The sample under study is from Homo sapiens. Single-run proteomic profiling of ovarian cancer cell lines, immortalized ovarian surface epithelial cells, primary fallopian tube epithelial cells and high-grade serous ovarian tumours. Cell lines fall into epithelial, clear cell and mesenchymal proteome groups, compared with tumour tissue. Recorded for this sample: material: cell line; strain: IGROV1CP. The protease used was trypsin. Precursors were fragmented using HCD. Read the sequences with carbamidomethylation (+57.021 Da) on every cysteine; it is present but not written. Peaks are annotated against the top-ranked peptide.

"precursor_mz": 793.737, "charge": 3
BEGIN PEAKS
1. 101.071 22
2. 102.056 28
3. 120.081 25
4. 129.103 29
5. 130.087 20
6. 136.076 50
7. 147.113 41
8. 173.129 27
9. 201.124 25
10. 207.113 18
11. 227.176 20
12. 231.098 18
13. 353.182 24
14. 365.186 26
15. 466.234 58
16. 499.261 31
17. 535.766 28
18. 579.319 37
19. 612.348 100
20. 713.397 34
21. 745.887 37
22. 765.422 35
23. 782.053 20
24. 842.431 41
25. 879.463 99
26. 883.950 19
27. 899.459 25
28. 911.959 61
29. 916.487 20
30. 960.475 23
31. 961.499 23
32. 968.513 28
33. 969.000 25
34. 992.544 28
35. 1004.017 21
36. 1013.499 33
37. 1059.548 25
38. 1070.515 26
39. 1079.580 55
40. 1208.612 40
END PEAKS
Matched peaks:
m/z 147.113: y1 +K
m/z 365.186: y3 +SM
m/z 466.234: y4 +T
m/z 579.319: y5 +I
m/z 765.422: y7 +SV
m/z 879.463: y8 +N
m/z 992.544: y9 +L
m/z 1079.580: y10 +S
m/z 1208.612: y11 +E
m/z 499.261: b4
m/z 612.348: b5 +I
m/z 713.397: b6 +T
m/z 842.431: b7 +E
m/z 899.459: b8 +G
m/z 1013.499: b9 +N
m/z 1070.515: b10 +G
m/z 535.766: b10++
m/z 129.103: y1-H2O
m/z 130.087: y1-NH3
m/z 173.129: int. SL-CO
m/z 201.124: int. SL
m/z 227.176: int. II
m/z 231.098: int. TE
m/z 102.056: immonium E
Peptide call: DRNIITEGNGTESLNSVITSMK
Conf.: high, 99%
PTMs: none | Monoisotopic mass: 2378.1748 Da | Backbone bonds with an ion: 16 of 21 | Species: Homo sapiens | Order not fixed by the main ion series: D1-I4, S16-V17, S20-M21